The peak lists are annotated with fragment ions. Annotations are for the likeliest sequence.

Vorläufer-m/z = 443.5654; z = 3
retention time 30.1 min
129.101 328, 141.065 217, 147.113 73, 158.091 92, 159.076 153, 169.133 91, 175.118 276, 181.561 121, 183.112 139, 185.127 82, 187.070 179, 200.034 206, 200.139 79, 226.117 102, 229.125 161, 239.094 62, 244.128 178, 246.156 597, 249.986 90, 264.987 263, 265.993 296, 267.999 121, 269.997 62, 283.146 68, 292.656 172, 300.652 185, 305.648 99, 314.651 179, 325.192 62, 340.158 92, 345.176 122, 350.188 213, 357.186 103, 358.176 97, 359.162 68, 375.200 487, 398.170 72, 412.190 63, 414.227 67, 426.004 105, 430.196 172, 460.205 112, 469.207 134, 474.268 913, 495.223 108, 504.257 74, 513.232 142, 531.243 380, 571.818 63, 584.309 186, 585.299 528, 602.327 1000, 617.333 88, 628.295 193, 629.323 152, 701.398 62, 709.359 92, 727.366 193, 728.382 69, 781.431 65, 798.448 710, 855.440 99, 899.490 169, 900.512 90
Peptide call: none found

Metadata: The origin of the sample is Homo sapiens. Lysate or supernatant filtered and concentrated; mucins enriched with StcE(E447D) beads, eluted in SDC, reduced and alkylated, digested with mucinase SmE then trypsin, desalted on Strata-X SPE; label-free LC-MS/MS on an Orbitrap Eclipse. Proteolysis: trypsin. MS/MS on Orbitrap Eclipse, fragmentation by HCD.